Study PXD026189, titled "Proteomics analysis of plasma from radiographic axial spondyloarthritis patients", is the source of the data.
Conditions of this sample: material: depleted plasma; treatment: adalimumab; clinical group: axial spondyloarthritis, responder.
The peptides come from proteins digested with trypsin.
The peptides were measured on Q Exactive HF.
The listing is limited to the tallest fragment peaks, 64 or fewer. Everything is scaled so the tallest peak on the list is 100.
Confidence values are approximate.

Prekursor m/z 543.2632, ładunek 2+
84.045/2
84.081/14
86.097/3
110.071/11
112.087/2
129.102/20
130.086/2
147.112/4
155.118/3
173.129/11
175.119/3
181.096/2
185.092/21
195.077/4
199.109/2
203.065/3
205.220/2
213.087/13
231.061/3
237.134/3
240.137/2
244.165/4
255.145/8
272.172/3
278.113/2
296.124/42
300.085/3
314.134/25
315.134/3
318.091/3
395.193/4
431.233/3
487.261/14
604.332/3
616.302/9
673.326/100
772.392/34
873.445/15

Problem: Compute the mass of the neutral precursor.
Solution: With 1.00728 as the proton mass, (m/z − 1.00728) × 2 = 1084.512 Da.

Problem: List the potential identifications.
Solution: DPTVGETNPR
Reliability: 99%

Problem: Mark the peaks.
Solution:
- y6, 673.33
- b3-18, 296.12
- y7, 772.39
- b3, 314.13
- a2, 185.09
- y8, 873.45
- y4, 487.26
- b2, 213.09
- y5, 616.30
- y2-17, 255.15
- b2-18, 195.08
- b4-18, 395.19
- y2, 272.17
- y1, 175.12
- internal PT, 199.11
- internal PT-18, 181.10
- imm R-17, 112.09
- imm E-18, 84.05

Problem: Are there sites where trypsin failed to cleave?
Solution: No site was missed.

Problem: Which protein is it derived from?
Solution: Inter-alpha-trypsin inhibitor heavy chain H4 (ITIH4, Q14624), residues 387 to 396.

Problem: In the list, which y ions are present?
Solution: y1, y2, y4, y5, y6, y7 and y8.

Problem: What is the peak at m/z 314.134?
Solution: The peak at m/z 314.134 is b3: the first 3 residues (DPT), charge 1+.